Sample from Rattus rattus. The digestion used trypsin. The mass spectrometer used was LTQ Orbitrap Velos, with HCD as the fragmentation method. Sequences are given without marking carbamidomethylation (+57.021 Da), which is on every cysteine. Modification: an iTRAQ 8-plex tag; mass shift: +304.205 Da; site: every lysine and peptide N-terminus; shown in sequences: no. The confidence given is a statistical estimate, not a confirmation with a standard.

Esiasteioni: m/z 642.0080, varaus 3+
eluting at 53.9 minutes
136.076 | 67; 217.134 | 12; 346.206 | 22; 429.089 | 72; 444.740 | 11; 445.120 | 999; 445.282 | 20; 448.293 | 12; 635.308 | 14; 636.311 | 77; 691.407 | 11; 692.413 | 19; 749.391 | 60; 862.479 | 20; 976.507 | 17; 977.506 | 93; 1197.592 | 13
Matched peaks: nothing assigned
Ranking: no peptide assigned
Neutral mass: 1923.002 Da